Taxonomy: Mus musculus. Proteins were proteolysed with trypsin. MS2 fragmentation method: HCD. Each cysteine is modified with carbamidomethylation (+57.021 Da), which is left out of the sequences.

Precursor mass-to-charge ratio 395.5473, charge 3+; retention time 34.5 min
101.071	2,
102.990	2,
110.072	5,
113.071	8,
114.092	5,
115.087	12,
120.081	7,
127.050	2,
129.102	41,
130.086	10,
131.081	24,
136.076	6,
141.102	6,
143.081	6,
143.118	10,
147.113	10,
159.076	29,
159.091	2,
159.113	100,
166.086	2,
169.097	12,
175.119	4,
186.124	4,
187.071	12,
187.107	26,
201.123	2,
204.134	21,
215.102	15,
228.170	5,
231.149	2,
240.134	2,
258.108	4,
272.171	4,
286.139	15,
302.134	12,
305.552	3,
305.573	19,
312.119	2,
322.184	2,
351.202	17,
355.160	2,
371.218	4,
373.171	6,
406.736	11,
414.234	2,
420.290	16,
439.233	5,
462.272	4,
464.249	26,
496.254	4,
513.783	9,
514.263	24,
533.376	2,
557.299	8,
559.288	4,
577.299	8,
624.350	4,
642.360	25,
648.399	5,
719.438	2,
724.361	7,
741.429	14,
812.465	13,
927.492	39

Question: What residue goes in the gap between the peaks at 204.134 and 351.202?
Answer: The spacing comes out at 147.068. That corresponds to phenylalanine (F), residue mass 147.068.

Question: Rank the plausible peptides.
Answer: ASVDAVKYFGK - almost certain

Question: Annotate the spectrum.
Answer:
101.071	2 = n/a,
102.990	2 = n/a,
110.072	5 = n/a,
113.071	8 = n/a,
114.092	5 = n/a,
115.087	12 = n/a,
120.081	7 = immonium F,
127.050	2 = n/a,
129.102	41 = y1-H2O,
130.086	10 = y1-NH3,
131.081	24 = a2,
136.076	6 = immonium Y,
141.102	6 = n/a,
143.081	6 = n/a,
143.118	10 = n/a,
147.113	10 = y1,
159.076	29 = b2,
159.091	2 = n/a,
159.113	100 = n/a,
166.086	2 = n/a,
169.097	12 = n/a,
175.119	4 = n/a,
186.124	4 = y2-H2O,
187.071	12 = DA internal,
187.107	26 = y2-NH3,
201.123	2 = n/a,
204.134	21 = y2,
215.102	15 = VD internal,
228.170	5 = VK internal,
231.149	2 = n/a,
240.134	2 = b3-H2O,
258.108	4 = n/a,
272.171	4 = n/a,
286.139	15 = VDA internal,
302.134	12 = SVD internal,
305.552	3 = n/a,
305.573	19 = n/a,
312.119	2 = n/a,
322.184	2 = n/a,
351.202	17 = y3,
355.160	2 = b4-H2O,
371.218	4 = y6^2,
373.171	6 = b4,
406.736	11 = y7^2,
414.234	2 = DAVK internal,
420.290	16 = n/a,
439.233	5 = KYF internal,
462.272	4 = AVKY internal,
464.249	26 = y8^2,
496.254	4 = y4-H2O,
513.783	9 = y9^2,
514.263	24 = y4,
533.376	2 = n/a,
557.299	8 = y10^2,
559.288	4 = n/a,
577.299	8 = n/a,
624.350	4 = n/a,
642.360	25 = y5,
648.399	5 = n/a,
719.438	2 = n/a,
724.361	7 = n/a,
741.429	14 = y6,
812.465	13 = y7,
927.492	39 = y8

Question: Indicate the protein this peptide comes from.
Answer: Collagen alpha-1(VI) chain (Col6a1, Q04857), residues 114 to 124.